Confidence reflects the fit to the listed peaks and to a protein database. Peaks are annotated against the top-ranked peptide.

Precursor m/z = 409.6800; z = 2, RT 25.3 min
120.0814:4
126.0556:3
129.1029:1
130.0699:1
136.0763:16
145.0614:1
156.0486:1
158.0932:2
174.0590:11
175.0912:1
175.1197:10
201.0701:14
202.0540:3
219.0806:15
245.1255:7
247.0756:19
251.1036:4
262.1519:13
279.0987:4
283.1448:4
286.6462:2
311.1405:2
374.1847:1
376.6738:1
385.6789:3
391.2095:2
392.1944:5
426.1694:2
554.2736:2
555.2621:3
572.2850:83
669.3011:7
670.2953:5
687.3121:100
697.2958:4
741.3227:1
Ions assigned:
y5 687.3121
y4 572.2850
b2 247.0756
Imm-Y 136.0763
a2 219.0806
y2 262.1519
y1 175.1197
y2-NH3 245.1255
y5-H2O 669.3011
y3-NH3 392.1944
int YF-CO 283.1448
int DY-CO 251.1036
int DY 279.0987
Imm-F 120.0814
y4-NH3 555.2621
y4-H2O 554.2736
y1-NH3 158.0932
y4 2+ 286.6462
int YF 311.1405
y3-H2O 391.2095
int DYF 426.1694
Candidates:
1. MDYFSR, 95%
Calculated mass: 817.3429 Da | Mass error: +3.1 ppm | Organism: Homo sapiens | Stretches of unproven order: Y3-F4

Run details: The sample comes from Homo sapiens. Peptides were produced with trypsin as the protease. Fragment ions were generated by HCD.